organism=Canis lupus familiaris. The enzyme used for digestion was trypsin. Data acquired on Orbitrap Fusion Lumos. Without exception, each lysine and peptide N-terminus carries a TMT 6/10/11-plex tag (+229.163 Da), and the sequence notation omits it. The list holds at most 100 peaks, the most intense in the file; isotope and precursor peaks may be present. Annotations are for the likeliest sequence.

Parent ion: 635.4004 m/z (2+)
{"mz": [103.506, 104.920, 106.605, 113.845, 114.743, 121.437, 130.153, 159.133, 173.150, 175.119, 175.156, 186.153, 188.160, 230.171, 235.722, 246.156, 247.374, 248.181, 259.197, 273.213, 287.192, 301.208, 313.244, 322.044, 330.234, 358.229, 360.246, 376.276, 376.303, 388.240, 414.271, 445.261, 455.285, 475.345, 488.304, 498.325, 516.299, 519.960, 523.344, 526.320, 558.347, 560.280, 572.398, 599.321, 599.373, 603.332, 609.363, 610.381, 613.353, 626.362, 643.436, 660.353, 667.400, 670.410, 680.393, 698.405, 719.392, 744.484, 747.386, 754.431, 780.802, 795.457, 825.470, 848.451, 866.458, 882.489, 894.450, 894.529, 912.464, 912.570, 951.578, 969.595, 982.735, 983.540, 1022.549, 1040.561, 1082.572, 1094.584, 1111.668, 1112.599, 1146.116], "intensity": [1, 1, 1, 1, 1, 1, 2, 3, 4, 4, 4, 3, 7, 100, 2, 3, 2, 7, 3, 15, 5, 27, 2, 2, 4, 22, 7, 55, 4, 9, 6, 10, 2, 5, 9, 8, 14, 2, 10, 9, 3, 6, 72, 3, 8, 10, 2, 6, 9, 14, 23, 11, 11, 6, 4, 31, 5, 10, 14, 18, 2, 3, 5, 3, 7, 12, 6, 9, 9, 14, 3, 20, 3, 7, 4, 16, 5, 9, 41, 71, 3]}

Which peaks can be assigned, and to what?
mz,ion
376.276,y1 +K
475.345,y2 +V
572.398,y3 +P
643.436,y4 +A
744.484,y5 +T
912.570,y7 +PA
969.595,y8 +G
301.208,b1 +A
358.229,b2 +G
455.285,b3 +P
526.320,b4 +A
698.405,b6 +TA
795.457,b7 +P
894.529,b8 +V
951.578,y8-H2O
609.363,b5-H2O
680.393,b6-H2O
273.213,a1
330.234,a2
498.325,a4
670.410,a6
230.171,cleaved tag

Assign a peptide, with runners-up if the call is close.
AGPATAPVK - firm

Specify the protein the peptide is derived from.
Treacle ribosome biosis factor 1 (TCOF1, A0A8C0M5L2), residues 668 to 676.